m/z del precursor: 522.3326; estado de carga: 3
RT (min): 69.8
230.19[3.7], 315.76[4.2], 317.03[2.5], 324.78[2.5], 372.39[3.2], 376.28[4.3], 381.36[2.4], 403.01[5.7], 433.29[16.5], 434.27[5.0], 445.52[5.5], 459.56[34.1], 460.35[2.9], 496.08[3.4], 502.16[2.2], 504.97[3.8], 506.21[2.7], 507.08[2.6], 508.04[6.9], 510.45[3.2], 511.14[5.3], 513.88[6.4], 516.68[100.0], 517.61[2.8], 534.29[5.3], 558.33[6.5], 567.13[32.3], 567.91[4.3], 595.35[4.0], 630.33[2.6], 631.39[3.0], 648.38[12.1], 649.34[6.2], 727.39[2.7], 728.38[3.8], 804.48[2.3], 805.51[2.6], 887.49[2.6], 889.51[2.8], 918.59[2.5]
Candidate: [TMT6plex]-KILGYINTGK[TMT6plex] [0.55] / K[TMT6plex]ILGYINTGK[TMT6plex] [0.35]
The peaks do not settle the modification site.
Precursor neutral mass: 1563.976 Da
Assignments, taking the likeliest candidate: 459.56 b6++; 567.13 b8++; 433.29 y2; 648.38 y4; 649.34 y4 isotope; 534.29 y3; 434.27 y2 isotope; 376.28 y1; 631.39 y4-NH3; 630.33 y4-H2O; 381.36 y5++; 804.48 b5

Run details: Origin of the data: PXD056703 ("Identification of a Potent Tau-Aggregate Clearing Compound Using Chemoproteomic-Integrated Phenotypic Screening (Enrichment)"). The biological source of the sample is Homo sapiens. Experimental condition: strain: SH-SY5Y; material: cell lysate; extract: streptavidin enrichment of probe-labelled proteins. Digestion of the proteins employed trypsin. Instrument: Orbitrap Fusion Lumos (fragmentation by CID). The fragment scans are low resolution (about ±0.5 m/z).